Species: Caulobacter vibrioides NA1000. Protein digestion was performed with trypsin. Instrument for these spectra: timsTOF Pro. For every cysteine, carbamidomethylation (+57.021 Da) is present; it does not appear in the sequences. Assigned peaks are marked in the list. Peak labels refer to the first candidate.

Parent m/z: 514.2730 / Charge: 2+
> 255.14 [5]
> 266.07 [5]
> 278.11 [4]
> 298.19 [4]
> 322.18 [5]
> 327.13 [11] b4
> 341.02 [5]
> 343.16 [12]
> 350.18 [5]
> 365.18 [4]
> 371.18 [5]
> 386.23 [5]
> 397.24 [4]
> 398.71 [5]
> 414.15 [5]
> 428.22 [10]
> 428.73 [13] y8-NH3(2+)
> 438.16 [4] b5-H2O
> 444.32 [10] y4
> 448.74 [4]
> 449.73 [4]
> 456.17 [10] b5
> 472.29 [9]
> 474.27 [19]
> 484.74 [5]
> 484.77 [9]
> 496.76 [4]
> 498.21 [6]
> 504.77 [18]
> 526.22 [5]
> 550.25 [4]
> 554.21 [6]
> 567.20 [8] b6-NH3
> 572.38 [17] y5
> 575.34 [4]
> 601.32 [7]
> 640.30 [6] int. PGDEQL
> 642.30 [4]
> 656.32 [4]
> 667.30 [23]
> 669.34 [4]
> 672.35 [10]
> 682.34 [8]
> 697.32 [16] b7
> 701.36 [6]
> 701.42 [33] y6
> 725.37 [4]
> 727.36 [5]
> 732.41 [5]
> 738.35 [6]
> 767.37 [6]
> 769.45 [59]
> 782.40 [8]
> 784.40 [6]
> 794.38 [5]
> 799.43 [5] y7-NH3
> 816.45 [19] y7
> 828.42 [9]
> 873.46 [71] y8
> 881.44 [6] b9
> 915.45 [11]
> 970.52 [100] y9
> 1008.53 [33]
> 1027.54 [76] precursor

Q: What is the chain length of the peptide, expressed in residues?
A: Residue count: 10.

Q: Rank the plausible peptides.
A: GPGDEQLLAK
Confidence in the match: 0.99

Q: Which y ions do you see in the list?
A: y4, y5, y6, y7, y8 and y9.

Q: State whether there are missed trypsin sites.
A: Zero missed sites.